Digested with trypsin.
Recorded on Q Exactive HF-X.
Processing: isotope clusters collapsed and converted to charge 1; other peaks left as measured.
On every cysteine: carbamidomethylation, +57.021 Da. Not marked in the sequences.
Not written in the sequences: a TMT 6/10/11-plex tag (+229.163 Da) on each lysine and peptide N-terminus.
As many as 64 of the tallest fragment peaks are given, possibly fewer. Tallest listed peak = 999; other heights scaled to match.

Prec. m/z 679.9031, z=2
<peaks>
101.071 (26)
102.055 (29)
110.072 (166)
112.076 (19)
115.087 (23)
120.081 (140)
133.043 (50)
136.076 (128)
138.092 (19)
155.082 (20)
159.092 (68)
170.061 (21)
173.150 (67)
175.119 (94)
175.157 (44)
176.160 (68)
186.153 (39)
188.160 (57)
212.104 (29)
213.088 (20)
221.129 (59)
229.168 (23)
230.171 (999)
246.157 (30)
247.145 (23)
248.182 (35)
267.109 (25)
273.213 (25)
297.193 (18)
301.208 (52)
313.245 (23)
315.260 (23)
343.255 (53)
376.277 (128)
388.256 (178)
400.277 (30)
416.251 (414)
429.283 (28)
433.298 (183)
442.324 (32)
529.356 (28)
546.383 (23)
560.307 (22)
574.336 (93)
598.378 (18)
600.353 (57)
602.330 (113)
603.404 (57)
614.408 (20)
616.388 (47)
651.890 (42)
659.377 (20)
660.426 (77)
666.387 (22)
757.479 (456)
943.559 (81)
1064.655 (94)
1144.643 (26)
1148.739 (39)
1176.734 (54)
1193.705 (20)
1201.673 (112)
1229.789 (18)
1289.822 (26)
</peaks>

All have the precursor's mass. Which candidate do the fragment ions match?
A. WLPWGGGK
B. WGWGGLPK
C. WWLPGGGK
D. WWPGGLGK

D fits best. Matching the b and y ions to the spectrum gives 4 for A, 3 for B, 6 for C and 9 for D.

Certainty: 99%
Labelled peaks:
376.28 y1
433.30 y2
546.38 y3
603.40 y4
660.43 y5
757.48 y6
943.56 y7
416.25 b1
602.33 b2
529.36 y3-NH3
388.26 a1
574.34 a2
212.10 int. PGG
159.09 W immonium
230.17 cleaved tag